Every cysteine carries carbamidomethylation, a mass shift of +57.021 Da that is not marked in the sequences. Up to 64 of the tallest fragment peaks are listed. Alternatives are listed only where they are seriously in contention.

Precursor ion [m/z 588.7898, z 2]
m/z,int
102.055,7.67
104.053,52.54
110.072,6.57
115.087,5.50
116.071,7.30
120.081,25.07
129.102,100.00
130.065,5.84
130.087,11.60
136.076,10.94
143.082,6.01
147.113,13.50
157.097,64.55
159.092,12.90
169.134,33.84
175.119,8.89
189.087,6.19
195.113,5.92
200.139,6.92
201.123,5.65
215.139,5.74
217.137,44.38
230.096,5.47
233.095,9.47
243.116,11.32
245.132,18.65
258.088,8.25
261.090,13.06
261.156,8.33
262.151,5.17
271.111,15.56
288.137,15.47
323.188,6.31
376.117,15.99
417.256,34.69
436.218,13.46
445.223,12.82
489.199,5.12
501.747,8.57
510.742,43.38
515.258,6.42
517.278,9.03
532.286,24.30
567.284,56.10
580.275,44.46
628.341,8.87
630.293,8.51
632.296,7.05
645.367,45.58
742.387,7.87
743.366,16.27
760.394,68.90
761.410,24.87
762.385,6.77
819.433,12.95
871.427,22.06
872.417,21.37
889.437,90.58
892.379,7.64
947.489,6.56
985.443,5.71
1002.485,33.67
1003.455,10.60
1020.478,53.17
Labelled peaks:
147.11  y1
261.16  y2
417.26  y3
532.29  y4
645.37  y5
323.19  y5++
760.39  y6
889.44  y7
445.22  y7++
1020.48  y8
510.74  y8++
157.10  b1
288.14  b2
130.09  y1-NH3
515.26  y4-NH3
628.34  y5-NH3
742.39  y6-H2O
743.37  y6-NH3
871.43  y7-H2O
872.42  y7-NH3
436.22  y7-H2O++
1003.46  y8-NH3
129.10  a1
580.28  p-NH3++
233.10  int. ME-CO
261.09  int. ME
376.12  int. MED
489.20  int. MEDL
102.06  immonium E
104.05  immonium M
Possible peptides:
  [Carbamyl]-LMEDLDRNK, 99%
Mods: carbamylation on the N-terminus; Chemical formula: C47H81N15O18S; Intensity explained: 65%; Backbone bonds with an ion: 8 of 8; Protein: Protein S100-A6 (S100A6, P06703); Residues: 56-64; Species: Homo sapiens; Neutral mass: 1175.565 Da

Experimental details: The sample was sourced from Homo sapiens. The sample: material: cell line; strain: SNU119. The protease here was trypsin. Fragmentation used: HCD.